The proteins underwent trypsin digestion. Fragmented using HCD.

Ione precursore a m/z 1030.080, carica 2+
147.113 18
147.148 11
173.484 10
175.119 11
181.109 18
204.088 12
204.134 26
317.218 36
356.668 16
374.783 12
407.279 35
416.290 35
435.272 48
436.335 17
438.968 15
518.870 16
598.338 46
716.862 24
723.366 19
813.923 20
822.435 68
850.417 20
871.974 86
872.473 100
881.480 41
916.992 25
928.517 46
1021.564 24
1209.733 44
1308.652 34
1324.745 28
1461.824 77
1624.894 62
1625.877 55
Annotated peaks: 147.113 (y1), 204.134 (y2), 317.218 (y3), 416.290 (y4), 1209.733 (y11), 1324.745 (y12), 1461.824 (y13), 1624.894 (y14), 881.480 (y15²⁺), 916.992 (y16²⁺), 435.272 (b4), 598.338 (b5), 850.417 (b7), 822.435 (b14²⁺), 871.974 (b15²⁺), 928.517 (b16²⁺), 872.473 (y15-H2O²⁺), 1625.877 (b14-H2O), 813.923 (b14-NH3²⁺), 407.279 (a4), 1021.564 (precursor-NH3²⁺)
ID: LLAHYHDNVRPDIVVLGK
Estimated confidence: confident, 99%
Molecular formula: C94H151N27O25
Share of listed intensity explained: 81%
Cleavages seen: 10 of 17
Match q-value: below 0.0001